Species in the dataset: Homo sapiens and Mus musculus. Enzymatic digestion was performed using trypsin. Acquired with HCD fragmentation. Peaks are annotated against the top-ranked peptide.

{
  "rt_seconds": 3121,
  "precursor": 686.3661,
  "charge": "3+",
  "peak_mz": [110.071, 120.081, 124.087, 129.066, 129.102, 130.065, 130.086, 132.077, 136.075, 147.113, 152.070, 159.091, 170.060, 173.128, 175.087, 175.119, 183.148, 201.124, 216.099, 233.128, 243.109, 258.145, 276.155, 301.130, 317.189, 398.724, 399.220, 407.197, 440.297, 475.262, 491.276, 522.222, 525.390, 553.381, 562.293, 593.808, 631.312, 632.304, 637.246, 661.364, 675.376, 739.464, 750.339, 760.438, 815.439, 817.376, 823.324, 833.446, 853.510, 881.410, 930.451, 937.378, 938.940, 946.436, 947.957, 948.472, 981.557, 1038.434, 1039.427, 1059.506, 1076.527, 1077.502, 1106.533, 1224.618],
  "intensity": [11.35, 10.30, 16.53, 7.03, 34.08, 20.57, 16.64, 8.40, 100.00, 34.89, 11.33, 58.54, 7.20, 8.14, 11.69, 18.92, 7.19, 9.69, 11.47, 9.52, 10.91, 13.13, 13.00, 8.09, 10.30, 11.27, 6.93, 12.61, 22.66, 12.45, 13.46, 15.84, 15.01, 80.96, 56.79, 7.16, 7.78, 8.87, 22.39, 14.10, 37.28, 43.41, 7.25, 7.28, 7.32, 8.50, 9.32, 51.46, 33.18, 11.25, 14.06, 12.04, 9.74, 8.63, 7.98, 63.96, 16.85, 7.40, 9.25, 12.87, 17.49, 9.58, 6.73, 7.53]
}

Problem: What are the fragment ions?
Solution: 175.119: y1, 475.262: y4, 562.293: y5, 675.376: y6, 833.446: y8, 948.472: y9, 1076.527: y10, 440.297: b4, 553.381: b5, 739.464: b6, 853.510: b7, 981.557: b8, 815.439: y8-H2O, 930.451: y9-H2O, 1059.506: y10-NH3, 173.128: int(LS-CO), 201.124: int(LS), 243.109: int(NQ), 301.130: int(WN), 159.091: imm. W

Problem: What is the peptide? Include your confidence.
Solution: RGLLLWNQQDGTLSATQR
Match confidence: 99%

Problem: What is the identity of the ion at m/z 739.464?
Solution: The peak at m/z 739.464 comes from b6, that is, the first 6 residues (RGLLLW), charge 1+.

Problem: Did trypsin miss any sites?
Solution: The missed-cleavage count is 1, with no cut after R1.